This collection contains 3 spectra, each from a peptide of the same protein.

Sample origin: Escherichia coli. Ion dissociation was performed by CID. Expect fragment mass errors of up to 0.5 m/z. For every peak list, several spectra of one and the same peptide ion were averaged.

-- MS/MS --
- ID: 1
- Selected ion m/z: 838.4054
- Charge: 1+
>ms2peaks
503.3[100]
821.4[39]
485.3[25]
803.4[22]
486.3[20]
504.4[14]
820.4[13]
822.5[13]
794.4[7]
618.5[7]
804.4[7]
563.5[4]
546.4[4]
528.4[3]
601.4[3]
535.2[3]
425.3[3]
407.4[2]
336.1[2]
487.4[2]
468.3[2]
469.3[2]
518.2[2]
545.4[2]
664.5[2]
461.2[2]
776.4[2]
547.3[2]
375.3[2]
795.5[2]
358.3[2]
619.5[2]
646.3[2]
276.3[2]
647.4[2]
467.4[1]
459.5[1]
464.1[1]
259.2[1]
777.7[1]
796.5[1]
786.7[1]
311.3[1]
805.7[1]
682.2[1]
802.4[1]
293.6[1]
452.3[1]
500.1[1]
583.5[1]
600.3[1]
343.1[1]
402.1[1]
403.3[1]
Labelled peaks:
| m/z | ion |
|---|---|
| 485.3 | y4-H2O |
| 503.3 | y4 |
| 504.4 | y4 M+1 |
| 545.4 | b5-H2O |
| 618.5 | y5 |
| 619.5 | y5 M+1 |
| 820.4 | parent-H2O |
| 821.4 | parent-NH3 |
Suggested sequence: GYDQVTR (99%)

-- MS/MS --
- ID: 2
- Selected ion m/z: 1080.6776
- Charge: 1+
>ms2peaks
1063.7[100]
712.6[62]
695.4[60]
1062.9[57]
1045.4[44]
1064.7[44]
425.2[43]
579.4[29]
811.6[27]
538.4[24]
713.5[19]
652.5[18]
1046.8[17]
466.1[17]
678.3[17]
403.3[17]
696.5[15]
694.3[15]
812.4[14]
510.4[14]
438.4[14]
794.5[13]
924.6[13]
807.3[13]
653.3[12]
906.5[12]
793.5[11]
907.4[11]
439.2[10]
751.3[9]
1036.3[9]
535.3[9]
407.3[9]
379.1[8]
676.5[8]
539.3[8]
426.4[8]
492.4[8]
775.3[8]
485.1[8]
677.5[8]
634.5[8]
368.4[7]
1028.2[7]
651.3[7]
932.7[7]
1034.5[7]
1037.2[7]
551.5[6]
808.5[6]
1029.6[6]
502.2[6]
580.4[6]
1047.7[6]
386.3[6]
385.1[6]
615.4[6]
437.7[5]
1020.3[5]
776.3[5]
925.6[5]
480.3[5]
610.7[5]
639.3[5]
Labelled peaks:
| m/z | ion |
|---|---|
| 403.3 | y3 |
| 438.4 | a5 |
| 579.4 | b6 |
| 580.4 | b6 M+1 |
| 678.3 | b7 |
| 695.4 | y6-NH3 |
| 696.5 | y6-NH3 M+1 |
| 712.6 | y6 |
| 713.5 | y6 M+1 |
| 793.5 | b8 or y7-H2O |
| 811.6 | y7 |
| 812.4 | y7 M+1 |
| 906.5 | b9 or y8-H2O |
| 924.6 | y8 |
| 925.6 | y8 M+1 |
| 1062.9 | parent-H2O |
| 1063.7 | parent-NH3 |
Suggested sequence: GVIVPIVDLR (99%)

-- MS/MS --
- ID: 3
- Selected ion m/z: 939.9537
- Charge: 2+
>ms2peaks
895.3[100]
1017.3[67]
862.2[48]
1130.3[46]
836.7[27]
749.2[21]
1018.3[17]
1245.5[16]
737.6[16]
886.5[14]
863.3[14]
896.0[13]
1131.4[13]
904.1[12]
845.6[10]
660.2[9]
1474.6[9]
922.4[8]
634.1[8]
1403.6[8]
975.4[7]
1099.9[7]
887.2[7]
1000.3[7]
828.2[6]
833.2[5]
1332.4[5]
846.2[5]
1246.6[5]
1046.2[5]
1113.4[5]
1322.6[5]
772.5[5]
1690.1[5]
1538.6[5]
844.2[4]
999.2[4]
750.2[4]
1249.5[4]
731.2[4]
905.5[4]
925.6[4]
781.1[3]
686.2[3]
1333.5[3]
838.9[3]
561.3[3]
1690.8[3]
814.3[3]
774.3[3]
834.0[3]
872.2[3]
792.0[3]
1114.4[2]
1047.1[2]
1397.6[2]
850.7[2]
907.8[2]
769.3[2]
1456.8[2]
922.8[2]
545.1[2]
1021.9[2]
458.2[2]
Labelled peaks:
| m/z | ion |
|---|---|
| 458.2 | y5-H2O |
| 634.1 | y7 |
| 686.2 | b6 |
| 731.2 | y8-H2O |
| 749.2 | y8 |
| 750.2 | y8 M+1 |
| 833.2 | b7 |
| 844.2 | y9-H2O |
| 862.2 | y9 |
| 863.3 | y9 M+1 |
| 886.5 | b8-H2O |
| 887.2 | b8-NH3 |
| 904.1 | b8 |
| 975.4 | y10 |
| 999.2 | b9-H2O |
| 1000.3 | b9-NH3 |
| 1017.3 | b9 |
| 1018.3 | b9 M+1 |
| 1113.4 | b10-NH3 |
| 1114.4 | b10-NH3 M+1 |
| 1130.3 | b10 |
| 1131.4 | b10 M+1 |
| 1245.5 | b11 |
| 1246.6 | b11 M+1 |
| 1322.6 | y13 |
| 1332.4 | b12 |
| 1333.5 | b12 M+1 |
| 1403.6 | b13 |
| 1474.6 | b14 |
| 1538.6 | y15 |
| 1690.8 | b16 |
Suggested sequence: LLNSEEM[Oxidation]ALLDSAASEVA (99%)

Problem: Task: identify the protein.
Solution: Chemotaxis protein CheW (cheW, P0A964).

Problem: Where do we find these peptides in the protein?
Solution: GYDQVTR (41-47), GVIVPIVDLR (63-72), LLNSEEMALLDSAASEVA (150-167).

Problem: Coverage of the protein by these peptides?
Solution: Coverage by residue: 35 of 167 (21%).